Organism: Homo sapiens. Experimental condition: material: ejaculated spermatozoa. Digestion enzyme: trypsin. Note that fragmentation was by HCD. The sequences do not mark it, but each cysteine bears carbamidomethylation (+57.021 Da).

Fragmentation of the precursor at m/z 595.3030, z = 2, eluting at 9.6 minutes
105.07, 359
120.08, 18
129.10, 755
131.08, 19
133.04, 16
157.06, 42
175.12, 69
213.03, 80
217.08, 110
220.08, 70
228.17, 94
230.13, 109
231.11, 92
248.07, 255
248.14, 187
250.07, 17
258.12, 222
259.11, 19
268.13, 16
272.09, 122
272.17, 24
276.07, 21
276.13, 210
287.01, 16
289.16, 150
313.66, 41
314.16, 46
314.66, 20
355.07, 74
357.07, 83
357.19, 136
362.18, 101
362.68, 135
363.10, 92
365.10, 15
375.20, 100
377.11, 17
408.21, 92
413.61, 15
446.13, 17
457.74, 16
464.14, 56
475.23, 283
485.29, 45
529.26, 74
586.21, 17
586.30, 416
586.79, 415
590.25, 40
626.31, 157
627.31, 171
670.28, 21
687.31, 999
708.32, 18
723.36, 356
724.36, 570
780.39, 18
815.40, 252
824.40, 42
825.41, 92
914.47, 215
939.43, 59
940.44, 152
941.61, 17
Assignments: immonium F (120.08); y1+ (175.12); internal-VK (228.17); a2+ (248.14); b2-H2O+ (258.12); b2-NH3+ (259.11); b2+ (276.13); y2+ (289.16); b3-H2O+ (357.19); b3+ (375.20); y7++ (408.21); y8++ (457.74); y4+ (475.23); b4-H2O+ (485.29); prec-H2O++ (586.30); prec-NH3++ (586.79); y5+ (590.25); y6-NH3+ (670.28); y6+ (687.31); y7+ (815.40); y8+ (914.47)
Best match: QFVKPDGENR
Confidence: 0.99
Other contenders: none
Modified residues: none; Elemental formula: C51H80N16O17; Calculated monoisotopic mass: 1188.5887 Da; Precursor error: +2.3 ppm; Cleavages seen: 7 of 9; Protein: Coiled-coil domain-containing protein 146 (CCDC146, Q8IYE0); Protein positions: 730-739; Taxon: Homo sapiens; Neutral mass: 1188.591 Da